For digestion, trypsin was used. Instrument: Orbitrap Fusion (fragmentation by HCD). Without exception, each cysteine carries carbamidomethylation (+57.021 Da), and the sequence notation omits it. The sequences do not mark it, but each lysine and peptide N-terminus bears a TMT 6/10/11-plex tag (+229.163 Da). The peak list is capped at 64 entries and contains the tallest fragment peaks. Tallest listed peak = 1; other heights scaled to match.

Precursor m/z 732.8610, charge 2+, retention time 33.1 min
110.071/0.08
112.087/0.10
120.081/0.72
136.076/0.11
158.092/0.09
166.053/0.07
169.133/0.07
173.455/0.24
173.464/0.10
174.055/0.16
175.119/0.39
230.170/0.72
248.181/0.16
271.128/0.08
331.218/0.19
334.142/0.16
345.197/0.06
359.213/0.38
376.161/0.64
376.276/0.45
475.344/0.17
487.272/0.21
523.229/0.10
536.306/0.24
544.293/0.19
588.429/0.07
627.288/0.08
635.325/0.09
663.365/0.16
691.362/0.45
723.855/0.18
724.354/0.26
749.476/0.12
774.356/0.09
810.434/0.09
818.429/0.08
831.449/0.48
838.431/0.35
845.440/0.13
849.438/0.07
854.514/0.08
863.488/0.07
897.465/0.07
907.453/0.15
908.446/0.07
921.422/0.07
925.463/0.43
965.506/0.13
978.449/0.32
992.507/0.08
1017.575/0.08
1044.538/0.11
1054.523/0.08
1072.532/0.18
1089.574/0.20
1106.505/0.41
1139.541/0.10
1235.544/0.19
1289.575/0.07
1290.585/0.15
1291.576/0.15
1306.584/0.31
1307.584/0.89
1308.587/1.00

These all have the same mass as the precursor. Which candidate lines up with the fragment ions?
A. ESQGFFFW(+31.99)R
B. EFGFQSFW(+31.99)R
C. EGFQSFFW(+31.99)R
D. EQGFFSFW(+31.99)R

Candidate D: EQGFFSFW(+31.99)R. Matched ions (b and y): 6 for A, 8 for B, 8 for C and 13 for D.

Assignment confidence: fairly confident, 90%
Fragment matches: imm(R-NH3) (112.087), imm(F) (120.081), y1-NH3 (158.092), y1 (175.119), cleaved tag (230.170), a1 (331.218), b1 (359.213), y2-NH3 (376.161), b2 (487.272), y3-NH3 (523.229), b3 (544.293), y4 (627.288), a4 (663.365), b4 (691.362), precursor-H2O^2 (723.855), precursor-H2O^2 isotope (724.354), y5 (774.356), a5 (810.434), b5 (838.431), a6 (897.465), b6-H2O (907.453), y6 (921.422), b6 (925.463), y7 (978.449), a7 (1044.538), b7-H2O (1054.523), b7 (1072.532), y8 (1106.505)